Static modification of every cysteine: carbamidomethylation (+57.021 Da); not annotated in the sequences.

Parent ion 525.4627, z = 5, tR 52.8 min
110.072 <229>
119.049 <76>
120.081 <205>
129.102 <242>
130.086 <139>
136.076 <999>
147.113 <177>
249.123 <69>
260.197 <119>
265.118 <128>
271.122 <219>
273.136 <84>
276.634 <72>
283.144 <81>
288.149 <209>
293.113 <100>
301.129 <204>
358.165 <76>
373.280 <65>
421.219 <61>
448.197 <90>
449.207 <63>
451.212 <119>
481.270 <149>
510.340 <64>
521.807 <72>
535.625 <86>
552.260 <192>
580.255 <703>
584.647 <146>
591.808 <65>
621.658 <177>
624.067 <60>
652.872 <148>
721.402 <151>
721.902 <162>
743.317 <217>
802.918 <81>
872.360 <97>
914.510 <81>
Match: MRYEYEFYHYVKEQFHLLK
Posterior probability: 99%
Elemental formula: C126H175N29O31S
Protein match: Uronyl 2-sulfotransferase (UST, Q9Y2C2)
Measured neutral mass: 2622.277 Da
Order not fixed by the main ion series: M1-R2, Y10-V11, E13-F15
Annotated peaks: 110.072 -> immonium H; 120.081 -> immonium F; 129.102 -> y1-H2O; 130.086 -> y1-NH3; 136.076 -> immonium Y; 147.113 -> y1; 260.197 -> y2; 265.118 -> internal YE-CO; 271.122 -> b2-NH3; 273.136 -> internal YH-CO; 288.149 -> b2; 293.113 -> internal YE; 301.129 -> internal YH; 373.280 -> y3; 448.197 -> internal FYH; 451.212 -> b3; 481.270 -> y11+++; 510.340 -> y4; 521.807 -> y8++; 535.625 -> y12+++; 552.260 -> a4; 580.255 -> b4; 584.647 -> y13+++; 652.872 -> y10++; 721.402 -> y11++; 721.902 -> y11++ iso1; 743.317 -> b5; 872.360 -> b6; 914.510 -> y7

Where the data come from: The sample material stems from Homo sapiens. Proteolysis was carried out with trypsin. Fragmentation was done with HCD.